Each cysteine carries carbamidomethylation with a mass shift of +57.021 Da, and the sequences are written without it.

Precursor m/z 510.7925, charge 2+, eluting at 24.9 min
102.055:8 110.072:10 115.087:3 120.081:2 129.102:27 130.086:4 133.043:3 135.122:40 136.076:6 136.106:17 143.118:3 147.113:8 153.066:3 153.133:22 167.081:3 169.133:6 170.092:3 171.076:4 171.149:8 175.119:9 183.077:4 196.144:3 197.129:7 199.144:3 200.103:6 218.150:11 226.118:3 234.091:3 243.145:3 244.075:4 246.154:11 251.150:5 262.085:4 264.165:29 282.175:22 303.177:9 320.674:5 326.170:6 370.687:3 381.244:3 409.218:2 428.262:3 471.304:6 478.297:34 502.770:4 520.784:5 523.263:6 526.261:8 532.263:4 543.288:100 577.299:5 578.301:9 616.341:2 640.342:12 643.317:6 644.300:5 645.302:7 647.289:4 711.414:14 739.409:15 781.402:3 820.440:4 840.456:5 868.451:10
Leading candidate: unidentified
Precursor neutral mass: 1019.570 Da

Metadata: The sample was taken from Mus musculus. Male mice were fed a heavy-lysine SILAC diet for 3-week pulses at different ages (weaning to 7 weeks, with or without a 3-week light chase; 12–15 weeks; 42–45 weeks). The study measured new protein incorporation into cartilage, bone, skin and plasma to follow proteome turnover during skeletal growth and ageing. Protease for the digest: trypsin. MS/MS fragmentation: HCD.